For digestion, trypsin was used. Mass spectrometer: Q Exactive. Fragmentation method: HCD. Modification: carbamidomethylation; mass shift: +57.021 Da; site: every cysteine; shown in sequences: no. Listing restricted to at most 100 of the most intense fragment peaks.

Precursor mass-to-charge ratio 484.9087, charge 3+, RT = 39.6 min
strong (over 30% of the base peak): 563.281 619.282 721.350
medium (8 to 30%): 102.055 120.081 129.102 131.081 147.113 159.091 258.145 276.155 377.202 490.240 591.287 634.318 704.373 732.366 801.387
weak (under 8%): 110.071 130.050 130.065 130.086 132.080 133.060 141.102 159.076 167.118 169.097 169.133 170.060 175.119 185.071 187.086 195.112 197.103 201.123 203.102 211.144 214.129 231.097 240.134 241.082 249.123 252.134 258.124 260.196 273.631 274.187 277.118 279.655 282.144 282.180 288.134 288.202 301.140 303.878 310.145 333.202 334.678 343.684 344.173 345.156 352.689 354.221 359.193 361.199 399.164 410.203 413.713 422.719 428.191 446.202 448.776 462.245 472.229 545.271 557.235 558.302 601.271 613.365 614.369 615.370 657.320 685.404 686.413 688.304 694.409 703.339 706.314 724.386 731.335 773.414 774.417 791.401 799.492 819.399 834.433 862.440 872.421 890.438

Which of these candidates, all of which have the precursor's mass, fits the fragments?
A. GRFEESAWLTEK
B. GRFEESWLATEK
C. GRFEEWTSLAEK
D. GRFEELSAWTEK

D, GRFEELSAWTEK. Counting the matched b and y ions gives 10 for A, 10 for B, 8 for C and 17 for D.

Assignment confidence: 99%
Annotation:
- 147.11: y1
- 276.16: y2
- 377.20: y3
- 563.28: y4
- 282.14: y4++
- 634.32: y5
- 721.35: y6
- 834.43: y7
- 214.13: b2
- 361.20: b3
- 490.24: b4
- 619.28: b5
- 310.15: b5++
- 732.37: b6
- 819.40: b7
- 410.20: b7++
- 890.44: b8
- 129.10: y1-H2O
- 130.09: y1-NH3
- 258.15: y2-H2O
- 359.19: y3-H2O
- 545.27: y4-H2O
- 273.63: y4-NH3++
- 703.34: y6-H2O
- 197.10: b2-NH3
- 344.17: b3-NH3
- 472.23: b4-H2O
- 601.27: b5-H2O
- 301.14: b5-H2O++
- 801.39: b7-H2O
- 872.42: b8-H2O
- 333.20: a3
- 462.25: a4
- 591.29: a5
- 704.37: a6
- 791.40: a7
- 862.44: a8
- 131.08: int SA-CO
- 159.08: int SA
- 201.12: int LS
- 203.10: int TE-CO
- 231.10: int TE
- 249.12: int FE-CO
- 258.12: int AW
- 277.12: int FE
- 288.13: int WT
- 345.16: int SAW
- 446.20: int SAWT
- 102.06: Imm-E
- 120.08: Imm-F
- 159.09: Imm-W